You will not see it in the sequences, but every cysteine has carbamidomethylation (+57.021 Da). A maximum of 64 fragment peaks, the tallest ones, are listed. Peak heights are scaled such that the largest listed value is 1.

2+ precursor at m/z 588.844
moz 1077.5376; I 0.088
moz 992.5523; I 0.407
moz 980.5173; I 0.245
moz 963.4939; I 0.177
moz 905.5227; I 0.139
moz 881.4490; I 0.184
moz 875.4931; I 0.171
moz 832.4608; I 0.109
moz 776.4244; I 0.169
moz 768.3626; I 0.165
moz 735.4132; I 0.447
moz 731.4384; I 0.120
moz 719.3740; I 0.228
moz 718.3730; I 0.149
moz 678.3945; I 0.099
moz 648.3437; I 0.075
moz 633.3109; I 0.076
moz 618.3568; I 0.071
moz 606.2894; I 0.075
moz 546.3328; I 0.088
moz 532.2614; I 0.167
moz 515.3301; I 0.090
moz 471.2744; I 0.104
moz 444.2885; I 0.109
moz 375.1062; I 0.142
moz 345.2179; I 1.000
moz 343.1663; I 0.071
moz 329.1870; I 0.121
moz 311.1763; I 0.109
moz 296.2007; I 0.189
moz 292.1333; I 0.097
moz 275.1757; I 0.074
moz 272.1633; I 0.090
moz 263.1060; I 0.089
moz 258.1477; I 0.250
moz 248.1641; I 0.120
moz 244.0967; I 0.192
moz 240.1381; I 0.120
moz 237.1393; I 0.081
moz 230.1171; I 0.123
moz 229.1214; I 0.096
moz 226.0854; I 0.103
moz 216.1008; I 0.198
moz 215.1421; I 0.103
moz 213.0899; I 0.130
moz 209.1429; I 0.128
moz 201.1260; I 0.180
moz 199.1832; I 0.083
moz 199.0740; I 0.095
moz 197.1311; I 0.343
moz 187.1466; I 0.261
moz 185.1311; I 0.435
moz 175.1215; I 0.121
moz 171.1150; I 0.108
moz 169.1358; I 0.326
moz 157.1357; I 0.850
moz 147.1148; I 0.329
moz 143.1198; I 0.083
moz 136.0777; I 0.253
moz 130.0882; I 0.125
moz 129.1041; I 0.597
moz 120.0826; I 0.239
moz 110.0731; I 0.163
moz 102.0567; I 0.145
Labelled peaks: 147.1148 y1, 248.1641 y2, 345.2179 y3, 444.2885 y4, 515.3301 y5, 678.3945 y6, 735.4132 y7, 905.5227 y9, 992.5523 y10, 185.1311 b2, 272.1633 b3, 329.1870 b4, 832.4608 b9, 129.1041 y1-18, 130.0882 y1-17, 311.1763 b4-18, 157.1357 a2, 143.1198 GL-28 internal, 169.1358 VP-28 internal, 171.1150 GL internal, 197.1311 VP internal, 201.1260 LS internal, 240.1381 LSG-18 internal, 258.1477 LSG internal, 292.1333 GYA internal, 136.0777 immonium Y
Sequence: ALSGLGYAVPTK
ID confidence: 99%
Modified residues: none
Elemental formula: C54H89N13O16
Calculated monoisotopic mass: 1175.6550 Da
Backbone bonds with an ion: 10 of 11
Taxon: Carnobacterium divergens
Neutral mass: 1175.673 Da
Order not shown by the fragments: A1-L2

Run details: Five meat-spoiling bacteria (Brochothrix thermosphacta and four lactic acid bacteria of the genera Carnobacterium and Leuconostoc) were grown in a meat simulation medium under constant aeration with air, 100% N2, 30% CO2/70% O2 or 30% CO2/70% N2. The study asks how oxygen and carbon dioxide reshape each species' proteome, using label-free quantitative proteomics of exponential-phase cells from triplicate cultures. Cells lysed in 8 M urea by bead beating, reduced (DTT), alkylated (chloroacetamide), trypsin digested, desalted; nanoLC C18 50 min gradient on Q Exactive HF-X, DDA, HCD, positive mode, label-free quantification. Recorded for this sample: material: bacterial cells; medium: meat simulation medium; time: exponential growth phase. Protease used: trypsin. Spectra were acquired by HCD fragmentation; the instrument was Q Exactive HF-X.